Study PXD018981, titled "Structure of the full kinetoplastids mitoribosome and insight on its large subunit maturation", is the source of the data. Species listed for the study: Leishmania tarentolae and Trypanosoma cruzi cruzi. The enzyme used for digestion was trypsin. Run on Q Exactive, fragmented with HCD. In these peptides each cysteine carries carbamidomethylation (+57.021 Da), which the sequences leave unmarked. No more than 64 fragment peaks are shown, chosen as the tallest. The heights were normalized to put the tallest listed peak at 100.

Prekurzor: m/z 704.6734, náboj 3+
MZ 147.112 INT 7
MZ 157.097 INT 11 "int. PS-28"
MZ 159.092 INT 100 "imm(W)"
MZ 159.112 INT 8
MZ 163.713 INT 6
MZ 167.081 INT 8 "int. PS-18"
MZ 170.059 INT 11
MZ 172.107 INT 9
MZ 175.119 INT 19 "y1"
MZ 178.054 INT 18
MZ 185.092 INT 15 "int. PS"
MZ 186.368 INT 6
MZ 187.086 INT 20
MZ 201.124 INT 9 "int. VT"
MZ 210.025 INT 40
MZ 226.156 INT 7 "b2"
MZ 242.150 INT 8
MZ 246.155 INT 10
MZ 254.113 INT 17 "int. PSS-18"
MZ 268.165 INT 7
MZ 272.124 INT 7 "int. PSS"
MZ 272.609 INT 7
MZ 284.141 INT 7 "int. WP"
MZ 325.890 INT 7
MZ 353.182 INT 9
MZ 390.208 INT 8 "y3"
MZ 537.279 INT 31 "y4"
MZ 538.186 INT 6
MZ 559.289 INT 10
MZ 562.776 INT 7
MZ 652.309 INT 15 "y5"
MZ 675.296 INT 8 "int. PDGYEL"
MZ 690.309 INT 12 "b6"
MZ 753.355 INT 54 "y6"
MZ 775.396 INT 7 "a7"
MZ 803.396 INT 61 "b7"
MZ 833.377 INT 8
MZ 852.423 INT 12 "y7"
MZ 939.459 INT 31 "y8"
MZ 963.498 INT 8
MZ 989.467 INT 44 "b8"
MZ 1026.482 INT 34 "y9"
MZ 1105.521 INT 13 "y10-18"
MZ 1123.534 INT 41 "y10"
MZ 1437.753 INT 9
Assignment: KPDGYELWPSSVTDFSQR, high
Modified residues: none; Monoisotopic mass: 2110.9960 Da; Mass error: +1.1 ppm; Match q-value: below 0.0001; From protein: Uncharacterized protein (LtaPh_1415400, A0A640KCN8); Residues: 300-317; Organism: Leishmania tarentolae; Residues the ladder does not order: K1-P2, D3-E6, S16-Q17